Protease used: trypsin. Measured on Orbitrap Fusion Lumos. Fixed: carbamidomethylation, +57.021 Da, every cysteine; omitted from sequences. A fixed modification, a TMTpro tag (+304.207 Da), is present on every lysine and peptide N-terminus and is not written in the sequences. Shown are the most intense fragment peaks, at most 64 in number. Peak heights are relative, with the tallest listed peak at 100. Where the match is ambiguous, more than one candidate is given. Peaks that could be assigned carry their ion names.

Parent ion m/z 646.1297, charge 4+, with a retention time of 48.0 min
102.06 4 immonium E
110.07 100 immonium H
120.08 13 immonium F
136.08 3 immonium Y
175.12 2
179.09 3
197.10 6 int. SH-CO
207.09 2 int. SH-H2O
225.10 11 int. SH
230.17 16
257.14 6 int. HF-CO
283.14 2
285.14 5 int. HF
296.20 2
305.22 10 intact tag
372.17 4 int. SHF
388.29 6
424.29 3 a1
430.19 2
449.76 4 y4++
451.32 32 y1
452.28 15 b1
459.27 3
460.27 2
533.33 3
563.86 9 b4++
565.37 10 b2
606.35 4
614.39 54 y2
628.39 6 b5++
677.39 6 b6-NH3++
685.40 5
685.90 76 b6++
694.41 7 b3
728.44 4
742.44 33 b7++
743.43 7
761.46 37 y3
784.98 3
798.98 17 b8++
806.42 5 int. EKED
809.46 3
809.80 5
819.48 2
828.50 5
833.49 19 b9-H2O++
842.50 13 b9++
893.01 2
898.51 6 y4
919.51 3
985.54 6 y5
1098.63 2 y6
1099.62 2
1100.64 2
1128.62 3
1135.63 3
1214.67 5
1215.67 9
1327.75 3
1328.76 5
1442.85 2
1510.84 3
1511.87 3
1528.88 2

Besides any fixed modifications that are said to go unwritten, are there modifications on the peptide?
No modifications to list.

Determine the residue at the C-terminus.
Residue: lysine (K).

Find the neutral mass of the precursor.
The value is 2580.490 Da, the product of (m/z − 1.00728) and 4.

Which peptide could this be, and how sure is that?
FIEKEDLLSHFYK
How sure: firm, 99%

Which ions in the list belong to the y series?
y1, y2, y3, y4, y5 and y6.